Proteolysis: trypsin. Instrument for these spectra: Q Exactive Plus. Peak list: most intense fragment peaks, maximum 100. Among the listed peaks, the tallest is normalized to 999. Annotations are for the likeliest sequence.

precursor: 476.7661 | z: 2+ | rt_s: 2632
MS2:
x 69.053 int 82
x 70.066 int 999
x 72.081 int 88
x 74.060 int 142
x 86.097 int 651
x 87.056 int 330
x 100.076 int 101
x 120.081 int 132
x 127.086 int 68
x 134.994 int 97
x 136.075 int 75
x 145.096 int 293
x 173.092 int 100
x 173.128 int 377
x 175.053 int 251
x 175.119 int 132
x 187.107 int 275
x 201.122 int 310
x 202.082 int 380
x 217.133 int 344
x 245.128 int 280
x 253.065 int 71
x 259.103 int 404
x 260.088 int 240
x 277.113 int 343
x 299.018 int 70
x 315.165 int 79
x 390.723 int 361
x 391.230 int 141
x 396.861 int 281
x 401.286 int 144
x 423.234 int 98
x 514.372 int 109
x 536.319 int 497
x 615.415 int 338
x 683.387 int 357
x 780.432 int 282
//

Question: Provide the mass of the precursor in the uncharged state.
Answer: Multiplying (m/z − 1.00728) by 2 gives a neutral mass of 951.518 Da.

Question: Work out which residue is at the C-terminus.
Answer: Arginine, written R.

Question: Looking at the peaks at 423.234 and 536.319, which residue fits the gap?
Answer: The residue mass of leucine or isoleucine (L/I) is 113.084, which matches the gap of 113.085.

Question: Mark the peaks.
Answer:
70.07 imm(P)
74.06 imm(T)
86.10 imm(L/I)
120.08 imm(F)
145.10 a2
173.09 b2
175.12 y1
217.13 internal PF-CO
245.13 internal PF
390.72 y6++
423.23 y3
536.32 y4
683.39 y5
780.43 y6

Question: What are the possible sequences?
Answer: ATPFIFTR (very high)

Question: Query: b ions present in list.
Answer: b2.

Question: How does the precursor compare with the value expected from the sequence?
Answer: Error in ppm: -0.2 (calculated m/z 476.7662).

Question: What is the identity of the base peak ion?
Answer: At m/z 70.066: imm(P), corresponding to the immonium ion of proline.

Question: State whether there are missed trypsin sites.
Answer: Count: 0.